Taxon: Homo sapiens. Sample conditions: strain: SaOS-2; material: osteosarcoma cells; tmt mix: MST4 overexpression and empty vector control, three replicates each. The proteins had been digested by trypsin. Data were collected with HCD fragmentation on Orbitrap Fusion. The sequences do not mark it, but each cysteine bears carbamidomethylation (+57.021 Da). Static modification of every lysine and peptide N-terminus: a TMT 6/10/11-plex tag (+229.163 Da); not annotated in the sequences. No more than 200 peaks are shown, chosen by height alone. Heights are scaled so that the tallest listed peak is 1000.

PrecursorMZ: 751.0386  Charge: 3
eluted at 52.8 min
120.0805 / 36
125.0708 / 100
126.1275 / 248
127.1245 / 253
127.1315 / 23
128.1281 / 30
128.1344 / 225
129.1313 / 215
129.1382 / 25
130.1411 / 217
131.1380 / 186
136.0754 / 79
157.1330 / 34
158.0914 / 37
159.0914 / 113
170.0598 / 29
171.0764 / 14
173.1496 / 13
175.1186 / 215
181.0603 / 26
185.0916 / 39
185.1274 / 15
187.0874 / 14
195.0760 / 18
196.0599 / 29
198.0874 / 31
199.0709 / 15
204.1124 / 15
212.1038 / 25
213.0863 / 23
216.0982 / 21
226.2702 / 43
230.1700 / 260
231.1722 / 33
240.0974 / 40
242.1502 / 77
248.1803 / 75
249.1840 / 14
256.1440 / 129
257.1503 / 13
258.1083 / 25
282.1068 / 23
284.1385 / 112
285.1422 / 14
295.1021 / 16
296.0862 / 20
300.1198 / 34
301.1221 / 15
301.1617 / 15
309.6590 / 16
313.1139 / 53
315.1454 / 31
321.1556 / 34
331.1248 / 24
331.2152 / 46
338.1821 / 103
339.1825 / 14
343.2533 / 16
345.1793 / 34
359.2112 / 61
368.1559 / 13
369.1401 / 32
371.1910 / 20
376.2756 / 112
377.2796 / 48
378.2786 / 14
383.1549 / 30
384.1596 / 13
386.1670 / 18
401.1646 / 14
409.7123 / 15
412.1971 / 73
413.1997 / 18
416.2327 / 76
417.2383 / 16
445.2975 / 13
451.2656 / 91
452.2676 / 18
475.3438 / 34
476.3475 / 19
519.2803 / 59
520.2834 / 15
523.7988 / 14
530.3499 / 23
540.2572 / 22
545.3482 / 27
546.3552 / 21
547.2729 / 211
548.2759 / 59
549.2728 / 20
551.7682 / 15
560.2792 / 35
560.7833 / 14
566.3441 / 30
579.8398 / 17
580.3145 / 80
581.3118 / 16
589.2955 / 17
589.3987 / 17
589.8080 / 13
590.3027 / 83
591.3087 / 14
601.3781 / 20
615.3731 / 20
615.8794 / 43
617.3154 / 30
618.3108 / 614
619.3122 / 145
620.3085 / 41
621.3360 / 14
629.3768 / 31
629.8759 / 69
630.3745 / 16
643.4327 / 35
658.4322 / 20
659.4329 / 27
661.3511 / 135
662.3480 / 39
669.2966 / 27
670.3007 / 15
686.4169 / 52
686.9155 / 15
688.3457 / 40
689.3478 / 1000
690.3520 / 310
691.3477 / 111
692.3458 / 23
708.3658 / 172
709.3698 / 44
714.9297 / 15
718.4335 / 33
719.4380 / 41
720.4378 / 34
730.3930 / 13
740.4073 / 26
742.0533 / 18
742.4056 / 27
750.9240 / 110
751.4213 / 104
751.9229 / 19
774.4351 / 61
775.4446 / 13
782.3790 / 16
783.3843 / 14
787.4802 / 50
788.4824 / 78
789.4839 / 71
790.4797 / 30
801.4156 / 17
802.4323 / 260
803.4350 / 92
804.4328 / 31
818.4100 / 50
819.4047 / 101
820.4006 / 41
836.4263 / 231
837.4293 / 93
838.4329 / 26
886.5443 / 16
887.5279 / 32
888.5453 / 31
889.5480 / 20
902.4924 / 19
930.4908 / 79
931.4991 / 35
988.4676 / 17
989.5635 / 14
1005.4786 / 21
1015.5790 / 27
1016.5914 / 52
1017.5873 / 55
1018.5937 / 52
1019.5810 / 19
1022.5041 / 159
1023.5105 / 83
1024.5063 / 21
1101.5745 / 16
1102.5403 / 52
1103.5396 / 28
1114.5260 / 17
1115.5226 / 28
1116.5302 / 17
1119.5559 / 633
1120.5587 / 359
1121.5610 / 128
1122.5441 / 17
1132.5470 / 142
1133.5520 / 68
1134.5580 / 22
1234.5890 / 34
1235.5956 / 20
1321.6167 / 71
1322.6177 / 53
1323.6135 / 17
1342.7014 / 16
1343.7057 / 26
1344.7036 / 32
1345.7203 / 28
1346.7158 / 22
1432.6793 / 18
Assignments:
y1	175.1186
y2	338.1821
y3	451.2656
y5	708.3658
y6	836.4263
y7	1022.5041
y8	1119.5559
y8^2	560.2792
y9	1234.5890
y10	1321.6167
b1	359.2112
b2	416.2327
b3	547.2729
b4	618.3108
b5	689.3478
b6	802.4323
b7	930.4908
b9	1132.5470
y1-NH3	158.0914
y2-NH3	321.1556
y6-H2O	818.4100
y6-NH3	819.4047
y6-H2O^2	409.7123
y7-NH3	1005.4786
y8-NH3^2	551.7682
b9-NH3	1115.5226
a1	331.2152
a3	519.2803
a5	661.3511
a6	774.4351
a7	902.4924
internal AL-CO	157.1330
internal DP-CO	185.0916
internal AL	185.1274
internal QS-H2O	198.0874
internal DP	213.0863
internal QS	216.0982
internal QE-H2O	240.0974
internal LQ	242.1502
internal PW-CO	256.1440
internal QE	258.1083
internal SDP-H2O	282.1068
internal PW	284.1385
internal SDP	300.1198
internal QSD-H2O	313.1139
internal WQ	315.1454
internal QSD	331.1248
internal QQE-H2O	368.1559
internal QEL	371.1910
internal QQE	386.1670
internal PWQ	412.1971
internal PWQQ	540.2572
internal PWQQE	669.2966
internal PWQQEL	782.3790
imm(Y)	136.0754
imm(W)	159.0914
tag ion	230.1700
tag reporter	126.1275
tag reporter	127.1245
tag reporter	127.1315
tag reporter	128.1281
tag reporter	128.1344
tag reporter	129.1313
tag reporter	129.1382
tag reporter	130.1411
tag reporter	131.1380
tag ion+i	231.1722
internal PW-CO+i	257.1503
internal PW+i	285.1422
internal SDP+i	301.1221
y2+i	339.1825
internal PWQ+i	413.1997
b2+i	417.2383
y3+i	452.2676
a3+i	520.2834
b3+i	548.2759
y8^2+i	560.7833
b4+i	619.3122
internal PWQQE+i	670.3007
b5+i	690.3520
y5+i	709.3698
a6+i	775.4446
internal PWQQEL+i	783.3843
b6+i	803.4350
b6+2i	804.4328
y6-NH3+i	820.4006
y6+i	837.4293
y6+2i	838.4329
b7+i	931.4991
y7+i	1023.5105
y7+2i	1024.5063
b9-NH3+i	1116.5302
y8+i	1120.5587
y8+2i	1121.5610
b9+i	1133.5520
b9+2i	1134.5580
y9+i	1235.5956
y10+i	1322.6177
y10+2i	1323.6135
Rank 1: EGMAALQSDPWQQELYR
Confidence: secure
Mods: only the fixed ones
Chemical formula: C96[13C]4H152N25[15N]O31S
Calculated monoisotopic mass: 2250.0942 Da
Explained intensity: 74%
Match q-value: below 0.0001
Protein: Very long-chain specific acyl-CoA dehydrogenase, mitochondrial (ACADVL, P49748)
Precursor neutral mass: 2250.094 Da